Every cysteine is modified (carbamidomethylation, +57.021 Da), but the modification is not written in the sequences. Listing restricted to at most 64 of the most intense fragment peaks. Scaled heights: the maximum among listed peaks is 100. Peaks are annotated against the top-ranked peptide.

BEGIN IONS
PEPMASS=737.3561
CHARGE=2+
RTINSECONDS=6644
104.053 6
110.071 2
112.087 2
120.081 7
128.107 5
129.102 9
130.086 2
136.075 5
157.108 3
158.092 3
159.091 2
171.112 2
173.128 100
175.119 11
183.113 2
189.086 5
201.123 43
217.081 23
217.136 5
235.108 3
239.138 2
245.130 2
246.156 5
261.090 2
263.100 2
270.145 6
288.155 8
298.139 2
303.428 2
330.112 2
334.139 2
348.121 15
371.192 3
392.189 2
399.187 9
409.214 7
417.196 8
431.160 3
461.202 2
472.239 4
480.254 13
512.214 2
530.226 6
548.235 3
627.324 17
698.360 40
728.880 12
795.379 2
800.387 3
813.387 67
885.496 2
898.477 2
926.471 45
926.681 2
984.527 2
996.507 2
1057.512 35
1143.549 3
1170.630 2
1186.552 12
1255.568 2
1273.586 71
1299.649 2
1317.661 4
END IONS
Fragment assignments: 104.053 = imm(M), 112.087 = imm(R-NH3), 120.081 = imm(F), 136.075 = imm(Y), 157.108 = y1-H2O, 158.092 = y1-NH3, 173.128 = a2, 175.119 = y1, 183.113 = b2-H2O, 189.086 = internal SE-CO, 201.123 = b2, 217.081 = internal SE, 217.136 = internal MI-CO, 235.108 = internal AY, 245.130 = internal MI, 246.156 = y2, 261.090 = internal EM, 270.145 = b3-H2O, 288.155 = b3, 330.112 = internal SEM-H2O, 334.139 = internal DAF, 348.121 = internal SEM, 392.189 = y3-NH3, 399.187 = b4-H2O, 409.214 = y3, 417.196 = b4, 461.202 = internal SEMI, 480.254 = y4, 530.226 = b5-H2O, 548.235 = b5, 627.324 = y5, 698.360 = y6, 795.379 = y7-H2O, 813.387 = y7, 926.471 = y8, 1057.512 = y9, 1186.552 = y10, 1255.568 = y11-H2O, 1273.586 = y11
Peptide: TVSEMIDAFAYAR
Match probability: 99%
Modifications: none | Molecular formula: C65H100N16O21S | Calculated mass: 1472.6970 Da | Share of listed intensity explained: 89% | Bond coverage: 11 of 12 | Taxon: Bacillus atrophaeus | Observed mass: 1472.698 Da | Order not fixed by the main ion series: T1-V2

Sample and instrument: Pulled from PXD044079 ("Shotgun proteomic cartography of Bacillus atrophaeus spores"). Organism(s): Bacillus atrophaeus ATCC 9372. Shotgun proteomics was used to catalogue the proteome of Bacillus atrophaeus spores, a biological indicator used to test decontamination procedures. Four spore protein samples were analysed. Recorded for this sample: strain: ATCC 9372; material: spores; extract: SDS-PAGE single band, trypsin digest. Protease: trypsin. Spectrometer: Q Exactive HF.